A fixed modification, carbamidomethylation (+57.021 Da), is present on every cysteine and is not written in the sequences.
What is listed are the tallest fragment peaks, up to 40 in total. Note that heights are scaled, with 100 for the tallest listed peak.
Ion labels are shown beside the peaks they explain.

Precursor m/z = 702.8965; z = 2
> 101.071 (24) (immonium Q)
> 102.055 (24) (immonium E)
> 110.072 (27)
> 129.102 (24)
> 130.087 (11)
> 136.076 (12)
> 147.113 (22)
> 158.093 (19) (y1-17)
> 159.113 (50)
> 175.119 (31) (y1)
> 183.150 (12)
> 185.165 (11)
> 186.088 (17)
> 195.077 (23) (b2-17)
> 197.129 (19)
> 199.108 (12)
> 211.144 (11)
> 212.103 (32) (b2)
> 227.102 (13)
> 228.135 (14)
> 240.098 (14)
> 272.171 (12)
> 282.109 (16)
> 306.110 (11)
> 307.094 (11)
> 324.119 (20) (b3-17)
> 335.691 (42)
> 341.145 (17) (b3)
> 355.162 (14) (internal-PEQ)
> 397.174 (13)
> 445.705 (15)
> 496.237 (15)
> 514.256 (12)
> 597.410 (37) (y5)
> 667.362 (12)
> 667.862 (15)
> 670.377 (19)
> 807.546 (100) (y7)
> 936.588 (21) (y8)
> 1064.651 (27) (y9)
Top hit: NPEQEPIPLVLR (prob. 0.99)
Modifications: none; Chemical formula: C63H105N17O19; Calculated monoisotopic mass: 1403.7773 Da; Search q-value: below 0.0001; Protein: Rho GTPase activating protein 1 (ARHGAP1, A0ABI7XR39); Residues: 263-274; Measured neutral mass: 1403.778 Da; Order taken from the database: N1-P2, P6-I7, P8-L11

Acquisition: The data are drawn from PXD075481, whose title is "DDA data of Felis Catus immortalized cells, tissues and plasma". This one is from Felis catus. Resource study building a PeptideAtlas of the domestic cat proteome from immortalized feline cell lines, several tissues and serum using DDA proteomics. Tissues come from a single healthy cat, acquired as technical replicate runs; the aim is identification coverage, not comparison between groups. Conditions of this sample: material: brain tissue; health: healthy. Peptides were generated by digestion with trypsin. Acquired on Q Exactive HF with HCD.